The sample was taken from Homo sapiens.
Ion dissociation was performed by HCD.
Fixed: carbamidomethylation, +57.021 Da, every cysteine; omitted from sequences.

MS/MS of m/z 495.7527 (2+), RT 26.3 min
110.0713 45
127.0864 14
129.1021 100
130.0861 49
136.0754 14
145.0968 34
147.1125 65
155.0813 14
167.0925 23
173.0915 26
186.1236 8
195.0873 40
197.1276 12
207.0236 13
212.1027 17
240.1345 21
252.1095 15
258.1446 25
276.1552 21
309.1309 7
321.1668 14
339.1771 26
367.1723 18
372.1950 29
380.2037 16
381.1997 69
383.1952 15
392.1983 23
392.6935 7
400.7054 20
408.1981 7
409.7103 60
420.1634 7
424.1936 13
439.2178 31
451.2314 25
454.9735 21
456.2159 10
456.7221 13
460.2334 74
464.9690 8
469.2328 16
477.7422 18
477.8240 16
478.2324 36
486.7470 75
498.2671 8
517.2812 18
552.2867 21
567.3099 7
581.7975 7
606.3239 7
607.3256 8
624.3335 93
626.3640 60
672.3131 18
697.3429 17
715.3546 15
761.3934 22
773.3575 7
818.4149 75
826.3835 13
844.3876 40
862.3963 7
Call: ATGHGKYEK
Probability: 99%
Not ruled out: -
Modified residues: none | Molecular formula: C43H67N13O14 | Calculated monoisotopic mass: 989.4930 Da | Mass error: -2.2 ppm | Matched intensity: 78% | Source protein: Lymphocyte-specific protein 1 (LSP1, P33241) | Protein positions: 322-330 | Order not fixed by the main ion series: none
Fragment assignments:
  147.11 y1
  276.16 y2
  439.22 y3
  567.31 y4
  624.33 y5
  761.39 y6
  381.20 y6^2
  818.41 y7
  409.71 y7^2
  460.23 y8^2
  173.09 b2
  367.17 b4
  424.19 b5
  552.29 b6
  715.35 b7
  844.39 b8
  129.10 y1-H2O
  130.09 y1-NH3
  258.14 y2-H2O
  606.32 y5-H2O
  372.20 y6-H2O^2
  400.71 y7-H2O^2
  451.23 y8-H2O^2
  155.08 b2-H2O
  212.10 b3-H2O
  697.34 b7-H2O
  826.38 b8-H2O
  145.10 a2
  339.18 a4
  486.75 parent-H2O^2
  167.09 internal-GH-CO
  186.12 internal-GK
  195.09 internal-GH
  252.11 internal-GHG
  380.20 internal-GHGK
  478.23 internal-GKYE
  110.07 Imm-H
  136.08 Imm-Y